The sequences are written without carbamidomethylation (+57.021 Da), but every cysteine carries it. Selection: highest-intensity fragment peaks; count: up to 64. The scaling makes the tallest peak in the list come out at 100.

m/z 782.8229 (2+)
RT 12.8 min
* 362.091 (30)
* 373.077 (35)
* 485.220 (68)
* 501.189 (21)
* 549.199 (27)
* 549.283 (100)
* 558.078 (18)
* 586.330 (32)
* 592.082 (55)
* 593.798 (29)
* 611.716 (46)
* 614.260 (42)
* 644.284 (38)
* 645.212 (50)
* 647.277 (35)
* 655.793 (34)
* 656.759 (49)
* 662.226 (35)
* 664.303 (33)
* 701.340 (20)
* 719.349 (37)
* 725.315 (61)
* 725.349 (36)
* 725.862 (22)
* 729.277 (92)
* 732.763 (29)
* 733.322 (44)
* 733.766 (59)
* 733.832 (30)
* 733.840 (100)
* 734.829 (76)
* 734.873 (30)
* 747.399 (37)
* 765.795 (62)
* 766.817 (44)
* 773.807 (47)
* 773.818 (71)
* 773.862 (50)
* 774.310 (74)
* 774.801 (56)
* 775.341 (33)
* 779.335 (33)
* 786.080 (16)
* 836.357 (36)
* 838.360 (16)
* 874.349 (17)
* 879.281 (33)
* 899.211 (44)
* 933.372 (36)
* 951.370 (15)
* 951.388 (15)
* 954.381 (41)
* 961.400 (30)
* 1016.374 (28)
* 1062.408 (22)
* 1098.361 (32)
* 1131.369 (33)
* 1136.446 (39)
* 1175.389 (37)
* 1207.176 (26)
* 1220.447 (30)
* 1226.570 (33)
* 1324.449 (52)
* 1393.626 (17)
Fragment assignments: 485.220: b3, 549.283: y4, 614.260: b4, 647.277: y5-NH3, 662.226: y10++, 664.303: y5, 729.277: b5, 733.832: precursor-H3PO4++, 773.818: precursor-H2O++, 774.310: precursor-NH3++, 779.335: y6, 836.357: y7, 933.372: y8-H2O, 951.388: y8, 1016.374: b8, 1062.408: y9-H2O, 1131.369: b9
Match: KIY[Phospho]EDGDDDMKR (0.99)
Modified residues: phosphorylation on Y3 | Formula: C61H98N17O27PS | Monoisotopic mass: 1563.6276 Da | Intensity explained: 31% | Organism: Homo sapiens | Order taken from the database: K1-I2, M10-R12

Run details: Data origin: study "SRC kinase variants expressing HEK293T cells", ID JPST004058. organism=Homo sapiens. Recorded for this sample: strain: HEK293T; material: cell lysate; extract: TiO2 phosphopeptide enrichment. The proteins were cleaved with trypsin.